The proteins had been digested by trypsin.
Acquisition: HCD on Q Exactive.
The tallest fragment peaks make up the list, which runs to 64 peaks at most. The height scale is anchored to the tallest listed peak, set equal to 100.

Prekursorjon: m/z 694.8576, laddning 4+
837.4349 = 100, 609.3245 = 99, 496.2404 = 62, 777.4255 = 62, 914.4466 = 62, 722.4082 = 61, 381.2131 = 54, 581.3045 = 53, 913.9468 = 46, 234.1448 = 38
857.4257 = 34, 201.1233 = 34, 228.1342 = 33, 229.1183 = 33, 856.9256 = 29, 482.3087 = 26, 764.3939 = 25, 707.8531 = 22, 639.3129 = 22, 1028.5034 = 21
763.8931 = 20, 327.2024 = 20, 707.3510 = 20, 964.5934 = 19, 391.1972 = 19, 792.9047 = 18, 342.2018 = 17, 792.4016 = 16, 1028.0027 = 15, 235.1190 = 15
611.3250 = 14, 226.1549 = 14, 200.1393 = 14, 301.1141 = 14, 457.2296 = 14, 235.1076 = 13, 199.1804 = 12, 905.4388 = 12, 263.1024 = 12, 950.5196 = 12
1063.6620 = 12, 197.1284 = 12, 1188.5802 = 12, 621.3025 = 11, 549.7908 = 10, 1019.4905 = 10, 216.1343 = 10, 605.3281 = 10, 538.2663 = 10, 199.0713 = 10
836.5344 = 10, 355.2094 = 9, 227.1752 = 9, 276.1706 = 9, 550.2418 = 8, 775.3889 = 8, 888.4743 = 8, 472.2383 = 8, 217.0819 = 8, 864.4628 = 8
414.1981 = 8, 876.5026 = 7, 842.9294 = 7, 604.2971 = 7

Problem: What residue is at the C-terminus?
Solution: It is lysine (K).

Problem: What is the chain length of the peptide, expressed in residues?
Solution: Its length is 23 residues.

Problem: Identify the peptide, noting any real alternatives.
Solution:
1. KFDFTPKPHWEIGENLDILDFSK	99%

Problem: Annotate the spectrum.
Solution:
- 199.1804: int IL-CO
- 200.1393: int NL-CO
- 201.1233: int LD-CO
- 216.1343: y2-H2O
- 226.1549: int PK
- 227.1752: int IL
- 228.1342: int NL
- 229.1183: int LD
- 234.1448: y2
- 235.1076: int FS
- 235.1190: int PH
- 263.1024: int FD
- 276.1706: b2
- 301.1141: int GEN
- 327.2024: int TPK
- 342.2018: int LDI
- 381.2131: y3
- 391.1972: b3
- 414.1981: int IGEN
- 457.2296: int DILD
- 496.2404: y4
- 538.2663: b4
- 549.7908: b9 2+
- 550.2418: int PHWE
- 609.3245: y5
- 621.3025: b5-H2O
- 639.3129: b5
- 707.3510: b11 2+
- 707.8531: b11 2+ isotope
- 722.4082: y6
- 763.8931: b12 2+
- 764.3939: b12 2+ isotope
- 775.3889: int PKPHWE
- 792.4016: b13 2+
- 792.9047: b13 2+ isotope
- 837.4349: y7
- 856.9256: b14 2+
- 857.4257: b14 2+ isotope
- 864.4628: b7
- 905.4388: b15-NH3 2+
- 913.9468: b15 2+
- 914.4466: b15 2+ isotope
- 950.5196: y8
- 1019.4905: b17-NH3 2+
- 1028.0027: b17 2+
- 1028.5034: b17 2+ isotope

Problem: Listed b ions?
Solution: b2, b3, b4, b5, b7, b9, b11, b12, b13, b14, b15 and b17.

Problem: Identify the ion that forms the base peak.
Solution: Identity of m/z 837.4349: y7 - the last 7 residues (DILDFSK), charge 1+.

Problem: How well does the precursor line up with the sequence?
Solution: Against the calculated m/z of 694.8550, the error is +3.8 ppm.